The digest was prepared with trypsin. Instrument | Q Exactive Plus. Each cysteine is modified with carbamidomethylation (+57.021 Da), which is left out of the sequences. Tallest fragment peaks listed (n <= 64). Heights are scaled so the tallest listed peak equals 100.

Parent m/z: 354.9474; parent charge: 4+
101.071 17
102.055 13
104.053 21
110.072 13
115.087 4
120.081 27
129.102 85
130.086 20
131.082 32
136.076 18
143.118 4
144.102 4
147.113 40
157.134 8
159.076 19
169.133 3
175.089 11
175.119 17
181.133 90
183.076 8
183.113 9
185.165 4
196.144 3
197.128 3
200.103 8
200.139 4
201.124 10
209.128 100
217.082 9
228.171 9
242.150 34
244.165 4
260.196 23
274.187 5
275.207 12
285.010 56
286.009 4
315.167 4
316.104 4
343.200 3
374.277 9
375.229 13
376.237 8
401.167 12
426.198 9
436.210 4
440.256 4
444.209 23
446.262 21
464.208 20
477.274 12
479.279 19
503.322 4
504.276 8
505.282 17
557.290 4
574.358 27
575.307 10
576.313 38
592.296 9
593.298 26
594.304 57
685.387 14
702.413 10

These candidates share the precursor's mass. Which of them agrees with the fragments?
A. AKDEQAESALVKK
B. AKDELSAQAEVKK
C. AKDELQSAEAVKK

AKDELSAQAEVKK, option B. Matches among the b and y ions: 6 for A, 10 for B and 8 for C.

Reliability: 99%
Fragment matches: 147.11: y1; 275.21: y2; 374.28: y3; 503.32: y4; 574.36: y5; 702.41: y6; 200.14: b2; 315.17: b3; 444.21: b4; 557.29: b5; 129.10: y1-H2O; 130.09: y1-NH3; 685.39: y6-NH3; 343.20: y6-NH3++; 183.11: b2-NH3; 426.20: b4-H2O; 101.07: immonium Q; 102.06: immonium E